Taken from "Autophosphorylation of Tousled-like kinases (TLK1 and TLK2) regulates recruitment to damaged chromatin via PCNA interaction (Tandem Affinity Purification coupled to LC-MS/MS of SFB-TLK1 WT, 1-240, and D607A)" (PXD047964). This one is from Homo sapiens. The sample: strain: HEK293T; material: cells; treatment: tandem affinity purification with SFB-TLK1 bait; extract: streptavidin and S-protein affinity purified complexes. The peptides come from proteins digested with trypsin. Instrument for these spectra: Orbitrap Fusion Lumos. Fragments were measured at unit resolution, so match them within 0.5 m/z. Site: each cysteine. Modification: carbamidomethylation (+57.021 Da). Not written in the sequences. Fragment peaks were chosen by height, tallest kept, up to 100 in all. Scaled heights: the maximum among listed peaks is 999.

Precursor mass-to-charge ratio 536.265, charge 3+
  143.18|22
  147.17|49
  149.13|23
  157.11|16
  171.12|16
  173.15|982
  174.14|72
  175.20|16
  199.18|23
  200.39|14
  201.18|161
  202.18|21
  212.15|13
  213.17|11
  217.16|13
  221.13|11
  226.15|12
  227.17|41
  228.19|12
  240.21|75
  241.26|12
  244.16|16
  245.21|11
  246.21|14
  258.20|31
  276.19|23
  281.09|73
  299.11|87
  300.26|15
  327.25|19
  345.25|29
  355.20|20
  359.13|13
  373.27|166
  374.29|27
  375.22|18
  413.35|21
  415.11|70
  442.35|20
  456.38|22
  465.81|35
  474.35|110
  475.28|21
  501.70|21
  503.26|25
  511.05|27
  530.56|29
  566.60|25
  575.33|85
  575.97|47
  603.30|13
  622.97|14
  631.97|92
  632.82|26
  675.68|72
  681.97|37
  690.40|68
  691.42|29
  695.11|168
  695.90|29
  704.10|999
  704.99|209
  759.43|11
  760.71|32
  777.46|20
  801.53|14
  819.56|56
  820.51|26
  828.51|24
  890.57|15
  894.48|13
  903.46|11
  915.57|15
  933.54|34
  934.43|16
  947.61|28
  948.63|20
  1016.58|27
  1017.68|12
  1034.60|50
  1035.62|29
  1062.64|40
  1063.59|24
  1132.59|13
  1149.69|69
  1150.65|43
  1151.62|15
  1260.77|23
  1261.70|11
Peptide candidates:
1. SLGSLSDKESETPEK - 99%
Modified residues: none
Formula: C66H111N17O29
Theoretical neutral mass: 1605.7734 Da
Intensity explained: 66%
Cleavages seen: 11 of 14
Protein match: Serine/threonine-protein kinase tousled-like 1 (TLK1, Q9UKI8)
Protein positions: 100-114
Measured neutral mass: 1605.773 Da
Termini: one end was not made by the enzyme
Order not shown by the fragments: S1-L2, G3-S4, S10-E11
Identified fragments: {"y1+": 147.17, "a2+": 173.15, "b2+": 201.18, "b3-H2O+": 240.21, "y2+": 276.19, "b4+": 345.25, "y3+": 373.27, "y3+ M+1": 374.29, "y4-H2O+": 456.38, "y4+": 474.35, "y4+ M+1": 475.28, "y10++": 575.33, "y11++": 631.97, "y6+": 690.40, "y6+ M+1": 691.42, "y13-H2O++": 695.11, "y13++": 704.10, "y7+": 819.56, "y7+ M+1": 820.51, "y8+": 947.61, "y8+ M+1": 948.63, "y9+": 1062.64, "y9+ M+1": 1063.59, "y10+": 1149.69, "y10+ M+1": 1150.65}